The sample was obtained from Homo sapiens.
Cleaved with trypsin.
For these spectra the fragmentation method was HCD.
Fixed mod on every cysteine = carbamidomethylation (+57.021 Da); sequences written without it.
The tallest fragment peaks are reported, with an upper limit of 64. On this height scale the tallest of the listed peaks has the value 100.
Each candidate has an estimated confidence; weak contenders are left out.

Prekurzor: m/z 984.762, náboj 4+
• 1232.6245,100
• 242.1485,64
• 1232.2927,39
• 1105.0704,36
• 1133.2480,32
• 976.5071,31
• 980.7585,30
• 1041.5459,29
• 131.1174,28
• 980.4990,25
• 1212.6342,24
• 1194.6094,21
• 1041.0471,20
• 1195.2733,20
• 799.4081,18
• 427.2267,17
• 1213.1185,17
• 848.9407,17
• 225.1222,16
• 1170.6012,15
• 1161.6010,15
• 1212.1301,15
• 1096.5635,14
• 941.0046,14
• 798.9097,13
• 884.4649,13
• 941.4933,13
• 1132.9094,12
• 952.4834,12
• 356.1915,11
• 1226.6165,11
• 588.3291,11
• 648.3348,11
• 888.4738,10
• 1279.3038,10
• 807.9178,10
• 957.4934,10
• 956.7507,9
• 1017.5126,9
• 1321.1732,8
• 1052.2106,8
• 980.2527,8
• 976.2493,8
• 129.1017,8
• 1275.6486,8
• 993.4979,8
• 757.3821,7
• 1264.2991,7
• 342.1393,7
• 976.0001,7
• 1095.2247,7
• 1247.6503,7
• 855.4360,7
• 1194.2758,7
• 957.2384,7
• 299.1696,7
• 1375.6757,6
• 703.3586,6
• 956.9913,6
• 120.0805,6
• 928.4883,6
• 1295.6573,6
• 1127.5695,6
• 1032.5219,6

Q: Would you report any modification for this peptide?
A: No, none.

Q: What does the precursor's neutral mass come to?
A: 3935.019 Da, found by subtracting 1.00728 from the m/z and multiplying the difference by 4.

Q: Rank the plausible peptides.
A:
#1 LQNALNEQRVEFATLQEALAHALTEKEGKDQELAK [very high]

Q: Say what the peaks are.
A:
m/z 1232.6245: y_33(3+) 13C
m/z 242.1485: b_2
m/z 1232.2927: y_33(3+)
m/z 1105.0704: y_20(2+)
m/z 1133.2480: y_30(3+) 13C
m/z 976.5071: y_18(2+)
m/z 980.7585: precursor-NH3(4+) 13C
m/z 1041.5459: y_19(2+) 13C
m/z 980.4990: precursor-NH3(4+)
m/z 1212.6342: y_22(2+) 13C
m/z 1194.6094: y_32(3+) 13C
m/z 1041.0471: y_19(2+)
m/z 799.4081: b_14-NH3(2+)
m/z 427.2267: b_4
m/z 848.9407: y_15(2+)
m/z 225.1222: b_2-NH3
m/z 1170.6012: y_31(3+)
m/z 1161.6010: y_21(2+)
m/z 1212.1301: y_22(2+)
m/z 1096.5635: y_20-NH3(2+)
m/z 941.0046: y_17(2+)
m/z 798.9097: b_14-H2O(2+)
m/z 884.4649: y_16(2+)
m/z 1132.9094: y_30(3+)
m/z 356.1915: b_3
m/z 588.3291: y_5
m/z 648.3348: b_11(2+)
m/z 888.4738: y_8
m/z 807.9178: b_14(2+)
m/z 1017.5126: y_9
m/z 1321.1732: y_24(2+)
m/z 980.2527: precursor-H2O(4+)
m/z 129.1017: y_1-H2O
m/z 757.3821: b_13(2+)
m/z 1247.6503: y_23(2+)
m/z 855.4360: b_15-H2O(2+)
m/z 1194.2758: y_32(3+)
m/z 299.1696: int(NAL)
m/z 1375.6757: y_12
m/z 703.3586: y_6
m/z 120.0805: Imm-F
m/z 928.4883: b_16(2+)
m/z 1295.6573: b_11
m/z 1032.5219: y_19-NH3(2+)